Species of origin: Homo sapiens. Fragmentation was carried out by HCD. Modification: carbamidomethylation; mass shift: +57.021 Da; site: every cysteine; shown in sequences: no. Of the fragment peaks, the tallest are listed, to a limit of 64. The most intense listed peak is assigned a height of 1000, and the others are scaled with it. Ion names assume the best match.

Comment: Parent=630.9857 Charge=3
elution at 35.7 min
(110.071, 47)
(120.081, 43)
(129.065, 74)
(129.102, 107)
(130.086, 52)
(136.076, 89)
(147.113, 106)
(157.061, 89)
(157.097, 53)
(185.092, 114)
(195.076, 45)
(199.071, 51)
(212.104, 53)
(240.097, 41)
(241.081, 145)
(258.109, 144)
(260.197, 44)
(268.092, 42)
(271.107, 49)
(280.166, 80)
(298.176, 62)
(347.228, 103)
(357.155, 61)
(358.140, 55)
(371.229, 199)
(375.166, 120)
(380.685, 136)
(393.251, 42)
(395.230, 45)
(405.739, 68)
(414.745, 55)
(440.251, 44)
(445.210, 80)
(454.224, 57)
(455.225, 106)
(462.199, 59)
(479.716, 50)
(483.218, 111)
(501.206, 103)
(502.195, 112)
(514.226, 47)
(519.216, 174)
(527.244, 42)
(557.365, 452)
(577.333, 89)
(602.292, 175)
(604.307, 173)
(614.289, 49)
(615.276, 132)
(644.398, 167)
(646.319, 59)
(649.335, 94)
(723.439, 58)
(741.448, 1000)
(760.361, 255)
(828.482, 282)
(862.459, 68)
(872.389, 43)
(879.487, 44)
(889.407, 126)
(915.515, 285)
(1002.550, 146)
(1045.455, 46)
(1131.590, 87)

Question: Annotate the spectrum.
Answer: y1-H2O at 129.102, y1-NH3 at 130.086, imm(Y) at 136.076, y1 at 147.113, internal SP-CO at 157.097, internal SP at 185.092, b2-NH3 at 195.076, b2 at 212.104, internal QE-H2O at 240.097, internal QE at 258.109, y2 at 260.197, internal SPL-H2O at 280.166, internal SPL at 298.176, y3 at 347.228, b3-H2O at 357.155, b3-NH3 at 358.140, y7++ at 371.229, b3 at 375.166, internal PSPL at 395.230, y8-H2O++ at 405.739, y8++ at 414.745, b4 at 462.199, b5-H2O at 501.206, b5-NH3 at 502.195, b5 at 519.216, y5 at 557.365, b6-H2O at 614.289, b6-NH3 at 615.276, y6 at 644.398, internal PYSGIQ at 646.319, y7-H2O at 723.439, y7 at 741.448, b7 at 760.361, y8 at 828.482, b8 at 889.407, y9 at 915.515, y10 at 1002.550, b10-H2O at 1045.455, y11 at 1131.590

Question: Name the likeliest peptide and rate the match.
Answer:
#1 NPYSGIQESSSPSPLSIK, 99%

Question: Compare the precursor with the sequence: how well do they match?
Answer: The error is -1.0 ppm relative to the theoretical m/z of 630.9863.

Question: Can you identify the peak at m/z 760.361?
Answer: The signal at m/z 760.361 is annotated b7: the first 7 residues (NPYSGIQ), charge 1+.

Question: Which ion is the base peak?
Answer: For m/z 741.448, the assignment is y7: the last 7 residues (PSPLSIK), charge 1+.